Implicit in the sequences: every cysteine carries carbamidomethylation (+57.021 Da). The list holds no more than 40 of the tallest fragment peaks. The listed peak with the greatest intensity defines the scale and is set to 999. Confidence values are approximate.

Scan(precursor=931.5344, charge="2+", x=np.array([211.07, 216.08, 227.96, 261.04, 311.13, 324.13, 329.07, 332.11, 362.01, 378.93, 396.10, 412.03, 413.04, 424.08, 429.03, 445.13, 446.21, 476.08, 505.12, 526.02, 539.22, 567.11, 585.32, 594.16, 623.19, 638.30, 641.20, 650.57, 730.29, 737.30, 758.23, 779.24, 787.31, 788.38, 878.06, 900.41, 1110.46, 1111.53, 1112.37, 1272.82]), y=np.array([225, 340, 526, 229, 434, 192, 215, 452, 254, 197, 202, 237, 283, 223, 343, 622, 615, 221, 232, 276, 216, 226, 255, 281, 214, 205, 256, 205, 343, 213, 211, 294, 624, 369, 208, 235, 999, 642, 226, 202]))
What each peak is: {"332.11": "y3+", "445.13": "y4+", "730.29": "y6+", "787.31": "y7+", "900.41": "y8+", "1110.46": "y10+", "227.96": "b2+", "329.07": "b3+", "211.07": "b2-NH3+", "311.13": "b3-H2O+", "788.38": "y7+ isotope", "1111.53": "y10+ isotope"}
ID: LNTYFLPIIGWVLGQK
Assignment confidence: 0.99
Alternatives: -
Mods: none
Molecular formula: C92H140N20O21
Calculated mass: 1861.0502 Da
Mass error: +2.2 ppm
Explained intensity: 45%
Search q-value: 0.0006
Species: Trichodesmium erythraeum
Precursor neutral mass: 1861.054 Da

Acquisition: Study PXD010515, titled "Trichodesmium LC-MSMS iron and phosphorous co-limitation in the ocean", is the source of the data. The material is from Trichodesmium erythraeum IMS101. Sample details: strain: IMS101. Proteolysis: trypsin. Spectrometer: Orbitrap Fusion. Low-resolution MS/MS; allow 0.5 m/z on fragment masses.